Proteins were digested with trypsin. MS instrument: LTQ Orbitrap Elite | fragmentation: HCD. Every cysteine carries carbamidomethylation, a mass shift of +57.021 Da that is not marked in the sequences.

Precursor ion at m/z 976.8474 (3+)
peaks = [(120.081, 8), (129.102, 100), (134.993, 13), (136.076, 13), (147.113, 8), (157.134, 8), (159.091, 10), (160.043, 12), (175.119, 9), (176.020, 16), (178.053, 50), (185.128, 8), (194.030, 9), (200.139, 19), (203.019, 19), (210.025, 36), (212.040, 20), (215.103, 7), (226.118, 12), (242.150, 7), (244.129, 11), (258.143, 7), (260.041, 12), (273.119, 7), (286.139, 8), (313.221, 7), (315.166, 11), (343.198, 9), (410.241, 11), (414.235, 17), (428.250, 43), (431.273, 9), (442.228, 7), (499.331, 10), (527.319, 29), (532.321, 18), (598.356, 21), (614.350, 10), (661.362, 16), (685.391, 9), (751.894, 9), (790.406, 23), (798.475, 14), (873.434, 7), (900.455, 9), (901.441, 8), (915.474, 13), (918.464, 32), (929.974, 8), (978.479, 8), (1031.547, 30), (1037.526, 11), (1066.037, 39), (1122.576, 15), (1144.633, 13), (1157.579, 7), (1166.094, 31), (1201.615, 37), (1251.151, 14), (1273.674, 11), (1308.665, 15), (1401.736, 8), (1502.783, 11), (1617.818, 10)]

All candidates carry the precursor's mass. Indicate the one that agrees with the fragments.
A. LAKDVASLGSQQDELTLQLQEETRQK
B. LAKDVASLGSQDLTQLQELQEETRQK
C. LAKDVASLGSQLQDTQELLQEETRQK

Answer: C
Matched b and y ions by option: 23 for A, 24 for B and 30 for C.

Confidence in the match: high
Assigned peaks:
  129.10 y1-H2O
  428.25 b4
  1066.04 y18++
  1201.62 y21++
  918.46 y7
  1166.09 y20++
  1031.55 y8
  527.32 b5
  790.41 y6
  598.36 b6
  200.14 internal-AK
  532.32 y4
  414.24 internal-AKDV
  661.36 y5
  1122.58 y19++
  1308.67 y23++
  1251.15 y22++
  798.48 b8
  1144.63 y9
  915.47 y24+++
  1502.78 y12
  1273.67 y10
  315.17 internal-AKD
  410.24 b4-H2O
  244.13 internal-KD
  1037.53 y17++
  1617.82 y13
  343.20 b7++
  751.89 y12++
  431.27 y3
  900.46 y7-H2O
  685.39 b7
  185.13 b2
  147.11 y1
  929.97 y15++
  901.44 y7-NH3
  1401.74 y11
  286.14 internal-DVA
  157.13 a2
  273.12 internal-GSQ
  873.43 y14++
  1157.58 y20-NH3++
  258.14 y2-NH3
  242.15 internal-QL
  215.10 internal-DV
  313.22 b3